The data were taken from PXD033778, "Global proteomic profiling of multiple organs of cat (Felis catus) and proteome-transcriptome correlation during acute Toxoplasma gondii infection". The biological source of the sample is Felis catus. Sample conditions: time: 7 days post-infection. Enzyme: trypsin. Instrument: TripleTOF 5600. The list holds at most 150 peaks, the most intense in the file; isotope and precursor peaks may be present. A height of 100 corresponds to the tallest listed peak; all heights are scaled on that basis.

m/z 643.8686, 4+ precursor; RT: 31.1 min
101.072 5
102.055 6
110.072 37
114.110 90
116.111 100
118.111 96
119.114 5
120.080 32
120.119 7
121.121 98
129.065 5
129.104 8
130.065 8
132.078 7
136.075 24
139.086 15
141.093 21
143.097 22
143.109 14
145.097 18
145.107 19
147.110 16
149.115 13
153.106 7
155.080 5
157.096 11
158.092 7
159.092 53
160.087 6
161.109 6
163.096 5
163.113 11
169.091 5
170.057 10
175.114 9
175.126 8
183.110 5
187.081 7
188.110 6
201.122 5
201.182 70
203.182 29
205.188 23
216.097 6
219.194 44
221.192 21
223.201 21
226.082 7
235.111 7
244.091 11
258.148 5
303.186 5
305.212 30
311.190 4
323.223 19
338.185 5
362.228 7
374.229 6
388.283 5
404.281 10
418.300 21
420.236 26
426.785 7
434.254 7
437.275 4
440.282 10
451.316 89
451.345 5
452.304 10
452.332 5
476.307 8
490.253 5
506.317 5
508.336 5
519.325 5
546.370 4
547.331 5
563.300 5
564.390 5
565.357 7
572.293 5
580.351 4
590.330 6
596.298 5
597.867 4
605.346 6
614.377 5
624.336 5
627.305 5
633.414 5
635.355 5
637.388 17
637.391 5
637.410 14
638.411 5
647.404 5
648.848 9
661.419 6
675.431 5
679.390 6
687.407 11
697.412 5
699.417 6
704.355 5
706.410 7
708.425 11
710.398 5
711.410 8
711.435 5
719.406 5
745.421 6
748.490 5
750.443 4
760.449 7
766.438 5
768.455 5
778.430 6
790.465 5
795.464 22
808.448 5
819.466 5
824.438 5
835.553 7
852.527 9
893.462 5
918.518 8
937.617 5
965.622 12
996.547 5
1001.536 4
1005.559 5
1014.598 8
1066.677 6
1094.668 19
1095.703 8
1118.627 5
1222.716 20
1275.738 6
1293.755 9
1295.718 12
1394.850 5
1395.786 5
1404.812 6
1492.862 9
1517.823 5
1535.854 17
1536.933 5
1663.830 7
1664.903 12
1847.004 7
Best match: [+304.2054]-DK[+304.2054]LEQAQNELSAWK[+304.2054] (0.99)
Modifications: an iTRAQ 8-plex tag on the N-terminus, an iTRAQ 8-plex tag on K2 and an iTRAQ 8-plex tag on K14 | Chemical formula: C93[13C]21H186N29[15N]3O34 | Calculated mass: 2571.4425 Da | Explained intensity: 42% | Neutral mass: 2571.445 Da | Residues whose order the peaks leave open: none
Peaks accounted for:
immonium E	102.055
tag reporter	114.110
tag reporter	116.111
tag reporter	118.111
tag reporter	119.114
tag reporter	120.119
tag reporter	121.121
immonium W	159.092
whole tag	305.212
b(1)	420.236
y(1)	451.316
y(2)	637.388
int. K[+304.2054]LE	675.431
y(3)	708.425
b(7)²⁺	711.410
y(4)-NH3	778.430
y(4)	795.464
b(9)-NH3²⁺	824.438
b(2)	852.527
a(3)	937.617
b(3)	965.622
b(4)	1094.668
b(5)	1222.716
b(6)-H2O	1275.738
b(6)	1293.755
b(7)-NH3	1404.812
b(8)-H2O	1517.823
b(8)	1535.854
b(9)	1664.903
b(11)-H2O	1847.004